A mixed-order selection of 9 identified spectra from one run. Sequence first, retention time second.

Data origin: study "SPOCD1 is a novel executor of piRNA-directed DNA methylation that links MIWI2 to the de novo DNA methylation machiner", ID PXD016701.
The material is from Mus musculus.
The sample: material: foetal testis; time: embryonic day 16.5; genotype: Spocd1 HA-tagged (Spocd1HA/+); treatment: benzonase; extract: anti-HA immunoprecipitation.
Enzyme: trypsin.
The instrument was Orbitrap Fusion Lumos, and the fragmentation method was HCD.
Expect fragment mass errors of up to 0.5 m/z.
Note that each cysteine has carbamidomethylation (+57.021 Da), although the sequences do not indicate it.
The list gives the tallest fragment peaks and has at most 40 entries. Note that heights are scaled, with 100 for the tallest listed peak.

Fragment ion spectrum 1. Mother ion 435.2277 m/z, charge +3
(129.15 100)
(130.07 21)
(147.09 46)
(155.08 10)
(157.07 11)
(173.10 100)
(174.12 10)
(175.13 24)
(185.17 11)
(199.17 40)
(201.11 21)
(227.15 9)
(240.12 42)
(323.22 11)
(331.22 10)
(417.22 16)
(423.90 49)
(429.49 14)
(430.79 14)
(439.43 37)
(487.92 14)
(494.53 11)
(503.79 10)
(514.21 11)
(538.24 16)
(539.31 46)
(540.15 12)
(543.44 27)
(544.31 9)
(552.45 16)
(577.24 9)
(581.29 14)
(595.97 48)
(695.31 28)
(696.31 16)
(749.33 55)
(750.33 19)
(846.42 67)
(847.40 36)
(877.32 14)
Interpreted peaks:
147.09	y1+
577.24	y5+
749.33	y7+
877.32	y8+
439.43	y8++
503.79	y9++
539.31	y10++
595.97	y11++
227.15	b2+
129.15	y1-H2O+
201.11	y2-NH3+
538.24	b5-NH3+
199.17	a2+
750.33	y7+ 13C
Sequence: LLAEKGDMNNAK
Assignment confidence: 99%
Recorded at 40.8 min

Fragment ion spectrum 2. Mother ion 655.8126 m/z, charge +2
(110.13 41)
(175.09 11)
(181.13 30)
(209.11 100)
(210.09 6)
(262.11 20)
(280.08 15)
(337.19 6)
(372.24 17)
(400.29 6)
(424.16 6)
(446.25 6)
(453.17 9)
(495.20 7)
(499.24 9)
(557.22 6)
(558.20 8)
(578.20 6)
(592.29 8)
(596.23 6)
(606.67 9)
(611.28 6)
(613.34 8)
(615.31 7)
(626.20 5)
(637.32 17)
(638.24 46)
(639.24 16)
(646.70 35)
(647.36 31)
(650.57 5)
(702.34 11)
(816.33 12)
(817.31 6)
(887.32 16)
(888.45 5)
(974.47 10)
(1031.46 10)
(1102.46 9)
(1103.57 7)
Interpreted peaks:
175.09	y1+
400.29	y4+
558.20	y6+
615.31	y7+
702.34	y8+
816.33	y9+
887.32	y10+
974.47	y11+
1031.46	y12+
1102.46	y13+
209.11	b2+
280.08	b3+
337.19	b4+
424.16	b5+
495.20	b6+
453.17	y5-H2O+
262.11	b3-H2O+
592.29	b7-NH3+
181.13	a2+
646.70	precursor-H2O++
817.31	y9+ 13C
888.45	y10+ 13C
1103.57	y13+ 13C
Sequence: HAAGSANSGSAAGPR
Assignment confidence: 99%
Recorded at 27.3 min

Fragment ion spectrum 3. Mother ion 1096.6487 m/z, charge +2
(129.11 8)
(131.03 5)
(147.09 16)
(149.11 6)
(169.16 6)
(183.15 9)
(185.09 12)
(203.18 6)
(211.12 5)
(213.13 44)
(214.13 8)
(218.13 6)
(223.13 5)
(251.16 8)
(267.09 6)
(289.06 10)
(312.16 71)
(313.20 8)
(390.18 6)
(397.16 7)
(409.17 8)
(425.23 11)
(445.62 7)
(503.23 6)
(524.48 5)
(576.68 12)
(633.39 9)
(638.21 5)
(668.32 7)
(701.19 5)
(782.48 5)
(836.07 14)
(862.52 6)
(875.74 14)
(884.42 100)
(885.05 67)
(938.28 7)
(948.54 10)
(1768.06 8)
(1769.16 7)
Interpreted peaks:
147.09	y1+
218.13	y2+
289.06	y3+
390.18	y4+
503.23	y5+
836.07	y16++
1768.06	y17+
884.42	y17++
213.13	b2+
312.16	b3+
425.23	b4+
948.54	b9+
129.11	y1-H2O+
875.74	y17-H2O++
185.09	a2+
397.16	a4+
1769.16	y17+ 13C
Sequence: VIVLPPLTDQTGTQLILTAAK
Assignment confidence: 99%
Recorded at 127.5 min

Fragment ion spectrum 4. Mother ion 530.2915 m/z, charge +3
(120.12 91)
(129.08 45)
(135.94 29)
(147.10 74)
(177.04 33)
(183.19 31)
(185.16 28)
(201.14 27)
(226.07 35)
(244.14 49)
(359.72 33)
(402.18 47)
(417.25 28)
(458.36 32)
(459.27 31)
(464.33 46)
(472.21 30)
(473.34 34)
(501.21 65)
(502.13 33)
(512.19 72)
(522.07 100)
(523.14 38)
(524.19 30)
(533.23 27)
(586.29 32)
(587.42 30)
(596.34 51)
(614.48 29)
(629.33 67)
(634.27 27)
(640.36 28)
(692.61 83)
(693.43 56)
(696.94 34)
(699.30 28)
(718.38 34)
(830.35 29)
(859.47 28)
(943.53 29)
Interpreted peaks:
147.10	y1+
244.14	y2+
458.36	y4+
586.29	y5+
699.30	y6+
135.94	b2++
402.18	b3+
501.21	b4+
629.33	b5+
943.53	y8-NH3+
129.08	a1+ or y1-H2O+
120.12	immonium F
Sequence: RNMVQFNLQTLPK
Assignment confidence: 99%
Recorded at 85.6 min

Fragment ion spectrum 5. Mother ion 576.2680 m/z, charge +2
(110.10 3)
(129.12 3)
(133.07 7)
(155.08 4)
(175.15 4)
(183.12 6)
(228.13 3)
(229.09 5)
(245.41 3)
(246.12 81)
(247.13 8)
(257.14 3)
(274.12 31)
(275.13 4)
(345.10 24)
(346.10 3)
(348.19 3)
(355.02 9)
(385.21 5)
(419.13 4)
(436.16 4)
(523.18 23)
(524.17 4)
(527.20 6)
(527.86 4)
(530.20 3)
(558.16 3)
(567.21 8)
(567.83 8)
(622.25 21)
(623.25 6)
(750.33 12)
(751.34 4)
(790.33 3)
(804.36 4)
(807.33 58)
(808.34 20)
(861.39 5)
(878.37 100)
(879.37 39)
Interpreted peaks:
175.15	y1+
436.16	y3+
523.18	y4+
622.25	y5+
750.33	y6+
807.33	y7+
878.37	y8+
274.12	b2+
345.10	b3+
530.20	b5+
419.13	y3-NH3+
790.33	y7-NH3+
861.39	y8-NH3+
133.07	a1+
246.12	a2+
567.21	precursor-H2O++
524.17	y4+ 13C
623.25	y5+ 13C
751.34	y6+ 13C
808.34	y7+ 13C
879.37	y8+ 13C
Sequence: CLAGQVSCTR
Assignment confidence: 99%
Recorded at 47.1 min

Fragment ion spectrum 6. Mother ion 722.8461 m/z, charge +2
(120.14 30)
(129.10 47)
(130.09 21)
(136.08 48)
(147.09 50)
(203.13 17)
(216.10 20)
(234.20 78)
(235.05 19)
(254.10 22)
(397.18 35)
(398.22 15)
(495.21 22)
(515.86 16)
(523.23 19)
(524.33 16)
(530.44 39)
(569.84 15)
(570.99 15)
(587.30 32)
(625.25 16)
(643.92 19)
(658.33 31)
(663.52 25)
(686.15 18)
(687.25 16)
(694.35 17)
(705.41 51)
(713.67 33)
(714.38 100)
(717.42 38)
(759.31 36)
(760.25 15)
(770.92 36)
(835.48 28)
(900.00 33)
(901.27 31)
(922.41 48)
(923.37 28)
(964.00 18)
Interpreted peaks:
147.09	y1+
234.20	y2+
397.18	y3+
658.33	y5+
759.31	y6+
922.41	y7+
530.44	y8++
587.30	y9++
643.92	y10++
694.35	y11++
523.23	b5+
901.27	b8+
129.10	y1-H2O+
216.10	y2-H2O+
254.10	b3-H2O+
495.21	a5+
713.67	precursor-H2O++
120.14	immonium F
136.08	immonium Y
760.25	y6+ 13C
923.37	y7+ 13C
Sequence: GTINHYTNFYSK
Assignment confidence: 99%
Recorded at 60.3 min

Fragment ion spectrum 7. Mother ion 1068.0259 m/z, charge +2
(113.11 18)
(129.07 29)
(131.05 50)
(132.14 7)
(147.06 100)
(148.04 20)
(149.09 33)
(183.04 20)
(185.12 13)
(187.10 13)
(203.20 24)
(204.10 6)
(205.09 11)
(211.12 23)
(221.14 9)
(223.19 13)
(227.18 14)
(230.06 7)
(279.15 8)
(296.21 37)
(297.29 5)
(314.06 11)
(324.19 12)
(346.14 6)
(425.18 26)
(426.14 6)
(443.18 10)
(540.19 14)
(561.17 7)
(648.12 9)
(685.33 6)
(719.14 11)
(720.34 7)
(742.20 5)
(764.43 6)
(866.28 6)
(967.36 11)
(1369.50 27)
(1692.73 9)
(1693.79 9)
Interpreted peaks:
561.17	y4+
648.12	y5+
719.14	y6+
866.28	y7+
967.36	y8+
1369.50	y12+
685.33	y12++
742.20	y13++
1692.73	y15+
227.18	b2+
314.06	b3+
443.18	b4+
540.19	b5+
296.21	b3-H2O+
425.18	b4-H2O+
1693.79	y15+ 13C
Sequence: [Acetyl]-ALSEPILPSFATFASPCER
Assignment confidence: 99%
Recorded at 148.1 min

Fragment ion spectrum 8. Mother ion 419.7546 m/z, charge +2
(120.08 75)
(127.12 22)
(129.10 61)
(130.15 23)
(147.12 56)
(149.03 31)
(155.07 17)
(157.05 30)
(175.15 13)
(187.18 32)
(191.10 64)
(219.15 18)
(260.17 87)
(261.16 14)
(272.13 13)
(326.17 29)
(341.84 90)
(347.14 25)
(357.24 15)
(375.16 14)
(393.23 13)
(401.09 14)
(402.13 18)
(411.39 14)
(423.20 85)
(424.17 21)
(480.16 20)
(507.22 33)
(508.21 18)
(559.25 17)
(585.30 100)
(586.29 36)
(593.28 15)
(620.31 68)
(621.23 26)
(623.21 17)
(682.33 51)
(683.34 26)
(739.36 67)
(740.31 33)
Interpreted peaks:
147.12	y1+
260.17	y2+
375.16	y3+
585.30	y5+
682.33	y6+
341.84	y6++
739.36	y7+
157.05	b2+
357.24	y3-H2O+
129.10	a2+
586.29	y5+ 13C
683.34	y6+ 13C
740.31	y7+ 13C
Sequence: VGPPLDIK
Assignment confidence: 99%
Recorded at 71.7 min

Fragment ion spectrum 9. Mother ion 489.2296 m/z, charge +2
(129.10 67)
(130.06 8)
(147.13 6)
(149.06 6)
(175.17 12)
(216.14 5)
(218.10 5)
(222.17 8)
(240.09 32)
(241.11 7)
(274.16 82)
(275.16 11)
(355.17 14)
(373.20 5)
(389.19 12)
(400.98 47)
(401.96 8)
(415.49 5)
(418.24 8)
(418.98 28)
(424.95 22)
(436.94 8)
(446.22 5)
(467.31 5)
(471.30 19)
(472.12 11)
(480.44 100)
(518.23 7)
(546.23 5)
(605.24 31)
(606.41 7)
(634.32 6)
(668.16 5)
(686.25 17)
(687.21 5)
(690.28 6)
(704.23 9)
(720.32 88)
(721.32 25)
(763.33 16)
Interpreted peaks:
175.17	y1+
274.16	y2+
389.19	y3+
518.23	y4+
605.24	y5+
720.32	y6+
424.95	y7++
373.20	b3+
704.23	b6+
240.09	b2-H2O+
355.17	b3-H2O+
686.25	b6-H2O+
480.44	precursor-H2O++
606.41	y5+ 13C
721.32	y6+ 13C
Sequence: EKDSEDVR
Assignment confidence: 99%
Recorded at 26.0 min